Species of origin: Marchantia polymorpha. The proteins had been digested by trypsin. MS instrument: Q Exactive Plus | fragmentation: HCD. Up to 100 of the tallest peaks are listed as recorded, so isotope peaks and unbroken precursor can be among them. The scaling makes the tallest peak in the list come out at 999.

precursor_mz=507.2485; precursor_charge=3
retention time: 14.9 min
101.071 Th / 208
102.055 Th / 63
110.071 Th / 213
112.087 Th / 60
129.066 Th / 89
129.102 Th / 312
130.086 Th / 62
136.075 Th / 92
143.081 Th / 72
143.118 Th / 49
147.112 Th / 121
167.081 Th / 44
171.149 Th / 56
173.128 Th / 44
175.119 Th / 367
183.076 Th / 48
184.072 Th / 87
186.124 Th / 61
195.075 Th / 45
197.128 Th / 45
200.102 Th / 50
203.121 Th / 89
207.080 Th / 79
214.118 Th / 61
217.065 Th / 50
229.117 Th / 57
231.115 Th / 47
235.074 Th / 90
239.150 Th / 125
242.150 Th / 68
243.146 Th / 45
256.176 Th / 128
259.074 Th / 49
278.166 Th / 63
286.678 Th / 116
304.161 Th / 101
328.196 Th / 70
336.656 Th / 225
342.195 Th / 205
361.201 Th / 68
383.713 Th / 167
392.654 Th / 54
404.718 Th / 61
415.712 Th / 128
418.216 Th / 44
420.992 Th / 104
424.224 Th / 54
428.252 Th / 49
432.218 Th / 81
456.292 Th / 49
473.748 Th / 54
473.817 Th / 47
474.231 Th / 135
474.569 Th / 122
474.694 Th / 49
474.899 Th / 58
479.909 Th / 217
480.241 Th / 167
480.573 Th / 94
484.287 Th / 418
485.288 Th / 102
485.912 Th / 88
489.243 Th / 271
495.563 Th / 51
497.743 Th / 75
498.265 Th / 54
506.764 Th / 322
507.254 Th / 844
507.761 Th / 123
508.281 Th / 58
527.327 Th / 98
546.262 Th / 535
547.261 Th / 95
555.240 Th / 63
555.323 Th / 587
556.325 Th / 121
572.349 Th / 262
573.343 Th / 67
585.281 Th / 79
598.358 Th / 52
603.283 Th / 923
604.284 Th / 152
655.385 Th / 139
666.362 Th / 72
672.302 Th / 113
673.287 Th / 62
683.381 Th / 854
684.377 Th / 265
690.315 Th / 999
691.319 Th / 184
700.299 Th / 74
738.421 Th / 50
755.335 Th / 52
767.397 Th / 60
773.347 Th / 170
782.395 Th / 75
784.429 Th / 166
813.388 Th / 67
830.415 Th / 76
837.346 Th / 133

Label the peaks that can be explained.
175.119  y1
304.161  y2
432.218  y3
489.243  y4
546.262  y5
603.283  y6
690.315  y7
837.346  y8
256.176  b2
484.287  b4
555.323  b5
278.166  b5++
683.381  b6
342.195  b6++
830.415  b7
415.712  b7++
672.302  y7-H2O
673.287  y7-NH3
336.656  y7-H2O++
773.347  y8-CH4SO
474.694  y9-NH3++
239.150  b2-NH3
666.362  b6-NH3
813.388  b7-NH3
456.292  a4
527.327  a5
655.385  a6
485.912  p-CH4SO+++
200.102  internal-AQ
207.080  internal-M[Oxidation]S-CO
217.065  internal-M[Oxidation]S-H2O
229.117  internal-VE
235.074  internal-M[Oxidation]S
101.071  immonium Q
102.055  immonium E
112.087  immonium R-NH3
485.288  b4 M+1
547.261  y5 M+1
556.325  b5 M+1
604.284  y6 M+1
691.319  y7 M+1

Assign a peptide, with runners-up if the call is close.
VRVEAQM[Oxidation]SGGGQER
How sure: 99%